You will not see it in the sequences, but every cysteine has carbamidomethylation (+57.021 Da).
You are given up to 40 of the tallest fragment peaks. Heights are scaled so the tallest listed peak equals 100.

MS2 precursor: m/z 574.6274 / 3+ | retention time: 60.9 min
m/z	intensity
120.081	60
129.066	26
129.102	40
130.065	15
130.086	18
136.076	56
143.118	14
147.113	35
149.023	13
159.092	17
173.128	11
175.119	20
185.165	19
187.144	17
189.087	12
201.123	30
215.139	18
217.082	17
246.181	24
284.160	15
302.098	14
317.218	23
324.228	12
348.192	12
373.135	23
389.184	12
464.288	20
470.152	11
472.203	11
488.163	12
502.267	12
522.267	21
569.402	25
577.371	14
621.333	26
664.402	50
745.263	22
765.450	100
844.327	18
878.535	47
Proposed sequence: GAEDN(+0.98)GQ(+0.98)AVITSLFAVK (0.95)
Chemical formula: C75H120N18O28; Calculated mass: 1720.8519 Da; Error: +4.9 ppm; Explained intensity: 68%; From protein: Succinyl-diaminopimelate desuccinylase (COPRO5265_0246, B5Y767); Position in protein: 121-137; Species: Coprothermobacter proteolyticus; Measured neutral mass: 1720.860 Da; Residues the ladder does not order: G1-A2, E3-D4, G6-A8
Ion assignments: 765.450 (y7); 120.081 (imm(F)); 664.402 (y6); 878.535 (y8); 129.102 (y1-H2O); 147.113 (y1); 201.123 (SL internal); 129.066 (b2); 246.181 (y2); 317.218 (y3); 373.135 (b4); 745.263 (b8); 464.288 (y4); 844.327 (b9); 215.139 (IT internal); 130.086 (y1-NH3); 187.144 (IT-CO internal); 577.371 (y5); 302.098 (N(+0.98)GQ(+0.98) internal); 189.087 (TS internal); 488.163 (b5); 348.192 (SLF internal); 173.128 (SL-CO internal); 470.152 (b5-H2O)

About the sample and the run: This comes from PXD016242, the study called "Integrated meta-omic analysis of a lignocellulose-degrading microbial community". Recorded for this sample: organism: SEM1b microbial consortium (Ruminiclostridium thermocellum, Coprothermobacter proteolyticus, Methanothermobacter thermautotrophicus and others); material: cells from culture; medium: spruce cellulose medium; time: 23 h. Cleaved with trypsin. MS2 spectra: HCD, acquired on Q Exactive.